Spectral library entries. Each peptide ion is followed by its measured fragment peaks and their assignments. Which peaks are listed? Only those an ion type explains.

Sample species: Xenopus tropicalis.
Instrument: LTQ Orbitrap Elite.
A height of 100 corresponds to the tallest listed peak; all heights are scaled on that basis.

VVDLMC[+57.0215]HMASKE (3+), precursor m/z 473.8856
102.055 4 imm(E)
104.053 15 imm(M)
110.072 11 imm(H)
130.050 5 y(1)-H2O
133.043 2 imm(C(cam))
148.060 13 y(1)
171.149 100 a(2)
187.107 4 int VD-CO
198.123 6 int SK-H2O
199.144 19 b(2)
201.123 64 int DL-CO
215.102 7 int VD
216.134 19 int SK
229.118 27 int DL
269.106 6 int HM
276.154 14 y(2)
298.096 10 int C[+57.0215]H
314.170 5 b(3)
328.186 7 int VDL
340.143 2 int HMA
351.663 3 y(6)++
360.158 2 int DLM
363.187 11 y(3)
418.209 2 int MASK
429.136 24 int MC[+57.0215]H
434.224 9 y(4)
497.199 6 y(8)++
500.171 8 int C[+57.0215]HMA
553.740 6 y(9)++
560.176 6 int MC[+57.0215]HM
565.264 12 y(5)
611.258 7 y(10)++
702.324 15 y(6)
845.328 2 y(7)-NH3
862.351 19 y(7)
993.389 14 y(8)
How sure: 99%

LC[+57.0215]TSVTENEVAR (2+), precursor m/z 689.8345
171.113 3 int VA
175.119 17 y(1)
183.113 14 int VT-H2O
201.123 4 int VT
234.089 4 int C[+57.0215]T-CO
246.127 15 a(2)
246.154 6 y(2)
262.086 6 int C[+57.0215]T
274.122 50 b(2)
345.224 7 y(3)
444.190 7 b(4)-H2O
474.186 3 int TENE
544.269 4 y(10)-H2O++
588.312 23 y(5)
699.334 5 y(6)-H2O
717.351 23 y(6)
818.399 100 y(7)
917.470 32 y(8)
918.461 18 y(8) isotope
1004.500 55 y(9)
1088.526 4 y(10)-NH3
1105.543 96 y(10)
1265.574 3 y(11)
How sure: 99%

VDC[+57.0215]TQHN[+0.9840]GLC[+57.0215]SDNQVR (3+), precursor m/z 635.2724
133.043 42 imm(C(cam))
175.118 34 y(1)
187.107 50 a(2)
215.102 30 b(2)
248.068 6 int C[+57.0215]S
253.092 7 int HN[+0.9840]
266.123 5 int QH
274.187 7 y(2)
276.064 9 int DC[+57.0215]
390.144 6 int C[+57.0215]TQ
402.247 10 y(3)
423.194 7 int HN[+0.9840]GL
516.288 64 y(4)
527.199 6 int C[+57.0215]TQH
631.316 32 y(5)
641.786 6 y(11)-H2O++
650.789 28 y(11)++
713.307 5 a(6)
718.348 100 y(6)
741.303 8 b(6)
765.348 8 y(13)++
845.355 18 y(14)++
878.377 74 y(7)
894.366 11 y(15)-NH3++
902.872 26 y(15)++
913.350 20 b(8)
991.457 7 y(8)
1026.436 9 b(9)
1048.477 64 y(9)
1145.510 6 y(10)-H2O
1146.470 8 y(10)-NH3
1163.507 69 y(10)
1300.567 20 y(11)
How sure: 99%

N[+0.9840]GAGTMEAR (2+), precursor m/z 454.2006
74.061 2 imm(T)
84.045 1 imm(E-H2O)
88.040 13 a(1)
101.071 5 int GA-CO
104.053 4 imm(M)
129.066 8 int GA
131.081 2 int GT-CO
145.061 21 a(2)
156.029 2 b(2)-NH3
158.092 4 y(1)-NH3
159.076 5 int GT
173.056 100 b(2)
175.119 15 y(1)
186.087 1 int GAG
216.098 7 a(3)
226.082 6 b(3)-H2O
227.083 1 b(3)-H2O isotope
229.129 6 y(2)-NH3
230.113 1 int AGT
244.093 14 b(3)
246.156 39 y(2)
261.091 1 int ME
287.136 1 int GAGT
295.141 1 y(5)-H2O++
301.114 2 b(4)
323.653 21 y(6)-H2O++
358.173 2 y(3)-NH3
359.169 5 y(7)-H2O++
375.199 20 y(3)
384.152 4 b(5)-H2O
387.684 3 y(8)-H2O++
445.196 2 prec-H2O++
506.239 35 y(4)
590.258 1 y(5)-NH3
607.286 21 y(5)
646.296 20 y(6)-H2O
647.291 5 y(6)-H2O isotope
664.309 74 y(6)
735.347 10 y(7)
How sure: 99%